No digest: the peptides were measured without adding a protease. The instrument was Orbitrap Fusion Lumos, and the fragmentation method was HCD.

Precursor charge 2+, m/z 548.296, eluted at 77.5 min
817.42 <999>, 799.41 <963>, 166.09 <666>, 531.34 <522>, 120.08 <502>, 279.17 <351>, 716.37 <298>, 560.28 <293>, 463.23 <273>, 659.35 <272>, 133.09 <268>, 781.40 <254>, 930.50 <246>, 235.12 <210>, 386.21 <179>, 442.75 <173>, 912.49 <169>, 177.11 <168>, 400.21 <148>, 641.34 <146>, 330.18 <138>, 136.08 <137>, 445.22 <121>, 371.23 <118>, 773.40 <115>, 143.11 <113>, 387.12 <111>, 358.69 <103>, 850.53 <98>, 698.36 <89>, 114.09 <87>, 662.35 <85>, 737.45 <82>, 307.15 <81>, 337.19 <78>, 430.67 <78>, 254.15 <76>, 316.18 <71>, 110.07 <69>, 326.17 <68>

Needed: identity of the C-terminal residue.
Phenylalanine (F)

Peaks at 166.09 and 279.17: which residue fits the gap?
The spacing of 113.08 matches leucine or isoleucine (L/I), whose residue mass is 113.08.

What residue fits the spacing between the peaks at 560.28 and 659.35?
Peak-to-peak difference 99.07; matches valine (V), residue mass 99.07.

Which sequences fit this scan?
HPLDPVGTLF
How sure: 99%
Also possible: none close

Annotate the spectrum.
immonium H (110.07) | immonium F (120.08) | y1 (166.09) | b2 (235.12) | int(PVG) (254.15) | y2 (279.17) | int(PLD) (326.17) | b6 2+ (330.18) | b7 2+ (358.69) | int(VGTL) (371.23) | b8-H2O 2+ (400.21) | b4-H2O (445.22) | b4 (463.23) | b5 (560.28) | b6-H2O (641.34) | b6 (659.35) | b7-H2O (698.36) | b7 (716.37) | b8-H2O (799.41) | b8 (817.42) | b9-H2O (912.49) | b9 (930.50)

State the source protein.
Zinc finger SWIM domain-containing protein 6 (ZSWIM6, Q9HCJ5), residues 631 to 640.

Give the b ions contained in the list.
b2, b4, b5, b6, b7, b8 and b9.

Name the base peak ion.
The ion b8 gives the peak at m/z 817.42; it corresponds to the first 8 residues (HPLDPVGT), charge 1+.

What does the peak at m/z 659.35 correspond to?
m/z 659.35 is due to b6, that is, the first 6 residues (HPLDPV), charge 1+.